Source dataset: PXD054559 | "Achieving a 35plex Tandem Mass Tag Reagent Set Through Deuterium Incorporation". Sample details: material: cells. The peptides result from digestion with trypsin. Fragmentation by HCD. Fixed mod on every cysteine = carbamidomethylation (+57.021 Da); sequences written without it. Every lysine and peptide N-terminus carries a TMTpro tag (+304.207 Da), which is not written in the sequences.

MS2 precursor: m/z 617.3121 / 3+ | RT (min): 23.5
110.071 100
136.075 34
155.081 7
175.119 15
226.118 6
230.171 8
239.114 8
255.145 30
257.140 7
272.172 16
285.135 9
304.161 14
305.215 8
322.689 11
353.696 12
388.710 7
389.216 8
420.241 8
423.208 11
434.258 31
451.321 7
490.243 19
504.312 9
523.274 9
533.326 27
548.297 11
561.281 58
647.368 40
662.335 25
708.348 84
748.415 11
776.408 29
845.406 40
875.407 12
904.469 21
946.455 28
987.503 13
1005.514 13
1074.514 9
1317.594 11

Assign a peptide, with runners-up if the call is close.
{"EVNEQTHFASMPR": "high"}

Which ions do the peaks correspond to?
mz,ion
110.07,imm(H)
708.35,y6
561.28,y5
647.37,b3
845.41,y7
434.26,b1
255.15,y2-NH3
776.41,b4
946.46,y8
533.33,b2
904.47,b5
490.24,y4
272.17,y2
175.12,y1
1005.51,b6
987.50,b6-H2O
1317.59,y11
748.42,a4
423.21,y7 2+
285.14,int(HF)
1074.51,y9
239.11,int(TH)
305.22,tag ion
257.14,int(HF-CO)

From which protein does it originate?
NF-kappa-B-repressing factor (NKRF, O15226), residues 82 to 94.

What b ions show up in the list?
b1, b2, b3, b4, b5 and b6.